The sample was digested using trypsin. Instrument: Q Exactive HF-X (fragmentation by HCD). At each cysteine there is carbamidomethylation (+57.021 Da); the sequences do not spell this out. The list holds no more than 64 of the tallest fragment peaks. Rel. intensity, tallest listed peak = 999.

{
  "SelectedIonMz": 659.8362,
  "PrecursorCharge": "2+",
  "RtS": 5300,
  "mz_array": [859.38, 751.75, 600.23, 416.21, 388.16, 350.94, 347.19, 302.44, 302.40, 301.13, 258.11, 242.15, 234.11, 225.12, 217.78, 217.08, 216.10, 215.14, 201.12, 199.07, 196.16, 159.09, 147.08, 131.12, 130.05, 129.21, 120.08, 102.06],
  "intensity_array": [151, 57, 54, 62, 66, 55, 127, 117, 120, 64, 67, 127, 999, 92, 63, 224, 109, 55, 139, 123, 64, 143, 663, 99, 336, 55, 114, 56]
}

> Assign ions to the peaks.
147.08 -> y1 | 234.11 -> y2 | 347.19 -> y3 | 242.15 -> b2 | 859.38 -> b7 | 130.05 -> y1-NH3 | 216.10 -> y2-H2O | 217.08 -> y2-NH3 | 225.12 -> b2-NH3 | 201.12 -> internal LS | 258.11 -> internal QE | 301.13 -> internal NW | 388.16 -> internal SNW | 102.06 -> immonium E | 159.09 -> immonium W

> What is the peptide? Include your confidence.
LQETSNWLLSQ
Probability correct: 0.99

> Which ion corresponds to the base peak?
That peak, m/z 234.11, is y2: the last 2 residues (SQ), charge 1+.